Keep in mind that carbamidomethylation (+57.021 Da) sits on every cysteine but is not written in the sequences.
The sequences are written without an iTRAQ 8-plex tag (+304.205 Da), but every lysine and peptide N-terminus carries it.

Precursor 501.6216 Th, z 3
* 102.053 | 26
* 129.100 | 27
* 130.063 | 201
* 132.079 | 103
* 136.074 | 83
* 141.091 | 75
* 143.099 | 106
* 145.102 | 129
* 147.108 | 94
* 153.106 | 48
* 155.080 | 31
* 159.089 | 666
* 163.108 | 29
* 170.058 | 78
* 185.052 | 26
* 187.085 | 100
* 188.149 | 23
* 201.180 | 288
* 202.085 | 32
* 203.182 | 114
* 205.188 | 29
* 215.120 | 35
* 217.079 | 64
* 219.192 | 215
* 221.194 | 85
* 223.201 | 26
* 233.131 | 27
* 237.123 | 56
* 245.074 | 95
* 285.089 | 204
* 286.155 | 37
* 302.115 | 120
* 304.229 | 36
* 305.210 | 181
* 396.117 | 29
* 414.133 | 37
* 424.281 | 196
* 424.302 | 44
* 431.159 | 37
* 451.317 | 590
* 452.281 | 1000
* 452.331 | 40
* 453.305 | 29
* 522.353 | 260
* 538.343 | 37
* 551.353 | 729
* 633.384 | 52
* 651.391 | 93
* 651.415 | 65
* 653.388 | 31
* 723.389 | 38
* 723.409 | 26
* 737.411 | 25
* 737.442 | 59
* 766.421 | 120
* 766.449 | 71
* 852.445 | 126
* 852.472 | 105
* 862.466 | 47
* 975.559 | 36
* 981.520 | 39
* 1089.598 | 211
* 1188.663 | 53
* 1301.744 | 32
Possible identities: {"FVWDEAK": "very high"}
Modified residues: only the fixed ones
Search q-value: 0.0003
Interpreted peaks:
451.317  y1
522.353  y2
651.391  y3
766.421  y4
452.281  b1
551.353  b2
737.442  b3
852.445  b4
633.384  y3-18
424.281  a1
217.079  int. DE-28
245.074  int. DE
286.155  int. VW
302.115  int. WD
159.089  Imm-W
305.210  intact tag
Further peaks fit a co-eluting peptide: RDGQTLNVLVTYDANSK (5+, m/z 501.28): b5 862.466, b7 1089.598, b8 1188.663, b9 1301.744

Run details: The sample derives from Arachis hypogaea. Proteins were proteolysed with trypsin. Note that the instrument was TripleTOF 5600.